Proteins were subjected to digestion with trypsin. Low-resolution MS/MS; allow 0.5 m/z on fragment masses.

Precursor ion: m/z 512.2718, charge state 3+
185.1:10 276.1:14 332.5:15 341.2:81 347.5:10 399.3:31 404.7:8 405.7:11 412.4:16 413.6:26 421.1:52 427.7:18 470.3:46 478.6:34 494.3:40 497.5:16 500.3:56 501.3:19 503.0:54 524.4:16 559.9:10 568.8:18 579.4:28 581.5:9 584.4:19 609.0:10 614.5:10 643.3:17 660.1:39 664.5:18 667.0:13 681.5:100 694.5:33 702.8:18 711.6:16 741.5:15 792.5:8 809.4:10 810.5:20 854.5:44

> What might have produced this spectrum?
IK[Label:13C(6)15N(2)]DTIDC[Carbamidomethyl]PNATIR[Label:13C(6)15N(4)] [near certain, 99%]

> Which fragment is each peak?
[(681.5, "y6+"), (341.2, "y6++"), (421.1, "y7++"), (470.3, "y4+"), (854.5, "b7+"), (478.6, "y8++"), (694.5, "b6+"), (399.3, "y3+"), (579.4, "b5+"), (584.4, "y5+"), (427.7, "b7++"), (568.8, "b10++"), (664.5, "y6-NH3+"), (643.3, "y11++"), (711.6, "y12++"), (524.4, "b9-H2O++"), (412.4, "y7-H2O++"), (667.0, "b12-H2O++"), (559.9, "b10-H2O++"), (185.1, "y1+")]

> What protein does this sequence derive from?
Aromatic amino acid beta-eliminating lyase (NWMN_1228, A0A0H3K8H1), residues 54 to 66.